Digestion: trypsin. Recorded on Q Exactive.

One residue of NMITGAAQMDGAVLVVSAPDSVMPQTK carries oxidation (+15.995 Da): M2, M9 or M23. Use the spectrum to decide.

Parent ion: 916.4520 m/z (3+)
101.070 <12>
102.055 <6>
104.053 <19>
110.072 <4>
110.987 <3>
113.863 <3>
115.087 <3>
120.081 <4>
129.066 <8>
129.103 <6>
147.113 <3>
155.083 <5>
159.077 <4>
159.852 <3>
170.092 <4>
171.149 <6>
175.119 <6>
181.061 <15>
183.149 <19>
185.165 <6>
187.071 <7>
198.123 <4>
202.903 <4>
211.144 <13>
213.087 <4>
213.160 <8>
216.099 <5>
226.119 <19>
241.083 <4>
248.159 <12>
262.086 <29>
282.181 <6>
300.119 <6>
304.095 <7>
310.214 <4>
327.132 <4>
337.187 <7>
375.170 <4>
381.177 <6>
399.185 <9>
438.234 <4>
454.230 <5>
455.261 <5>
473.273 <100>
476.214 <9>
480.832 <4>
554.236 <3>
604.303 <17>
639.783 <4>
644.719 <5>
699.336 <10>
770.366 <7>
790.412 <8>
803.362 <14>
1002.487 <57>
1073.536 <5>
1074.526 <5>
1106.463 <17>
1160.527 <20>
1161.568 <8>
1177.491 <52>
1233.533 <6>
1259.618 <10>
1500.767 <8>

M2 carries the modification: NM[+15.9949]ITGAAQMDGAVLVVSAPDSVMPQTK. Fits M2, not M9: b2+ at 262.086, b4+ at 476.214 and b8+ at 803.362. Ion(s) b2+ at 262.086, y9+ at 1002.487 and b12+ at 1177.491: match for M2, no match for M23.

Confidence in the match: almost certain
Identified fragments:
y4+	473.273
y9+	1002.487
b12+	1177.491
b2+	262.086
imm M	104.053
int. PQ	226.119
b11+	1106.463
y5+	604.303
b8+	803.362
y2+	248.159
imm Q	101.070
y12+	1259.618
b4+	476.214
int. PDSV	399.185
int. GA	129.066
y7+	790.412
int. VL	213.160
int. MDG	304.095
int. VL-CO	185.165
y1-H2O+	129.103
int. PDS	300.119
y10+	1073.536
y4-H2O+	455.261
int. PQ-CO	198.123
int. TG	159.077
int. PD	213.087
b3+	375.170
y1+	147.113